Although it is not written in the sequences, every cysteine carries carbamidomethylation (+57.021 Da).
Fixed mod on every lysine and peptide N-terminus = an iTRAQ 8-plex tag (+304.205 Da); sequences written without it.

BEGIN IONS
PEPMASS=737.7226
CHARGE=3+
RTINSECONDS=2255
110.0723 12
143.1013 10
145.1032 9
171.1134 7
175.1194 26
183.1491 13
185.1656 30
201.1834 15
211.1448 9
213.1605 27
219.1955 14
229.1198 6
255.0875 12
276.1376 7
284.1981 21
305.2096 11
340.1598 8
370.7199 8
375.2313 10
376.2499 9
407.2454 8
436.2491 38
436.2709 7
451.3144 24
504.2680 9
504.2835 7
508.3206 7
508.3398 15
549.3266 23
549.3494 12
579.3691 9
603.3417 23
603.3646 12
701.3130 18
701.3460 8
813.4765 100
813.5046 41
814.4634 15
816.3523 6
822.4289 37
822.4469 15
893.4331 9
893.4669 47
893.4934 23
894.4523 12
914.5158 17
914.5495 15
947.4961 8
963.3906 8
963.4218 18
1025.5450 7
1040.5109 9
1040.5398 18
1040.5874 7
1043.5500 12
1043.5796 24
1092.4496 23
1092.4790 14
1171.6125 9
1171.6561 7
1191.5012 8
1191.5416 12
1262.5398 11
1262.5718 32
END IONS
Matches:
- MIGTDAFQETPIVEVTR - 0.99
PTMs: only the fixed ones
Precursor mass error: -4.5 ppm
Matched intensity: 39%
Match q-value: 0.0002
Fragment assignments:
175.1194	y1
375.2313	y3
504.2835	y4
603.3417	y5
813.4765	y7
407.2454	y7²⁺
914.5158	y8
1043.5796	y9
1171.6125	y10
436.2491	b1
549.3266	b2
822.4289	b5
893.4669	b6
1040.5398	b7
1025.5450	y9-H2O
305.2096	whole tag

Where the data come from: The sample originates from Arachis hypogaea. The sample: run type: fraction series; material: shell; extract: high-pH reversed-phase peptide fraction; itraq channels: mixed treatment conditions. Peptides were produced with trypsin as the protease. Acquisition instrument: TripleTOF 5600.